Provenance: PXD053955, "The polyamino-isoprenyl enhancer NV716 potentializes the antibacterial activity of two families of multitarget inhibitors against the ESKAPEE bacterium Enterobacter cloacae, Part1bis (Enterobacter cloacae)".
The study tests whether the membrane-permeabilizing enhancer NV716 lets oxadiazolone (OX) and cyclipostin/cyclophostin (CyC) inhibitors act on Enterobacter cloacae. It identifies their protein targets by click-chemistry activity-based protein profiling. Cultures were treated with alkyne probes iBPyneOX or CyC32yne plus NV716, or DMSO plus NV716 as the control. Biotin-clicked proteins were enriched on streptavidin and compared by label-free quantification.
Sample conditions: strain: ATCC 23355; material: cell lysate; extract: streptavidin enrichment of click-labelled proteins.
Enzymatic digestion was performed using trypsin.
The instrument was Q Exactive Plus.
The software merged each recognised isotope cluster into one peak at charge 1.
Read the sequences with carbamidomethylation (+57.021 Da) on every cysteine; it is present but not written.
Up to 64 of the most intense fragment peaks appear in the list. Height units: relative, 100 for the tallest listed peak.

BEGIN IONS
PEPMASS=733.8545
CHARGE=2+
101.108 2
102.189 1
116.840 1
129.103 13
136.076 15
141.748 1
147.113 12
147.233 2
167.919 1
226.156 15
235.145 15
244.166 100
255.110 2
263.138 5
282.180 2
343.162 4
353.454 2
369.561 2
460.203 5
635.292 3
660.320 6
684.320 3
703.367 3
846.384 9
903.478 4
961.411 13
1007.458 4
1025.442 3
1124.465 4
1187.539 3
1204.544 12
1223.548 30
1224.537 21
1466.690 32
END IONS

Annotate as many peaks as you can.
y1+ +K 147.113; y2+ +P 244.166; y6+ 703.367; y8+ +SL 903.478; y12++ 684.320; b2+ +VY 263.138; b9+ 1007.458; b11+ +TD 1223.548; y1-H2O+ 129.103; y2-H2O+ 226.156; y11-NH3+ 1187.539; a2+ 235.145; internal KDTD 460.203; imm K 101.108; imm Y 136.076

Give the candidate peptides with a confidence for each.
VYDGESLKDTDPK
P(correct): 99%

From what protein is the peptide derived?
Serine/threonine kinase YeaG (WP5S18C02_19360, A0A6S5JWG9), residues 387 to 399 (not unique: other genes encoding it, 7).

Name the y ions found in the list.
y1, y2, y6, y8 and y12.